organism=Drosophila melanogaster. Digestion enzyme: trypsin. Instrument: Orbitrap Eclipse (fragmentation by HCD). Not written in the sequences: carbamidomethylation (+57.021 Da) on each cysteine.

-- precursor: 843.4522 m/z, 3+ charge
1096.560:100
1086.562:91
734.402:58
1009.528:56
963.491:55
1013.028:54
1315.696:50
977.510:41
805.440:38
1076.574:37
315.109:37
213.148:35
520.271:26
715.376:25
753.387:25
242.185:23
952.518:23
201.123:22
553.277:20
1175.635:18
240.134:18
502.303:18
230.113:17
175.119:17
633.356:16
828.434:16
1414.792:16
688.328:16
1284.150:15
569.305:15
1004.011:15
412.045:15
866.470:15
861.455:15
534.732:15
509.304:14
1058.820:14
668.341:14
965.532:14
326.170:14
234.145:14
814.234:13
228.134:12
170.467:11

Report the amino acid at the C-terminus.
The residue is lysine (K).

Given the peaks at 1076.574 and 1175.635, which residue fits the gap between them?
The separation is 99.061, consistent with valine (V) at residue mass 99.068.

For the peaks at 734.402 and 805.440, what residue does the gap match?
Here the gap is 71.038, a match for alanine (A) with its residue mass of 71.037.

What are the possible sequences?
[Gln->pyro-Glu]-QLTFSGAKFLVGTVSGFATLSQASK - very high

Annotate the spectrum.
- y11, 1096.560
- y7, 734.402
- y10, 1009.528
- b9, 963.491
- b13-H2O, 1315.696
- y8, 805.440
- b10, 1076.574
- y5, 520.271
- internal TV, 201.123
- b11, 1175.635
- y6, 633.356
- b7, 688.328
- y14-H2O++, 668.341
- b3, 326.170
- y2, 234.145

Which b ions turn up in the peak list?
b3, b7, b9, b10 and b11.

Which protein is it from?
Luciferin 4-monooxygenase (pdgy, Q9VXZ8), residues 170 to 194.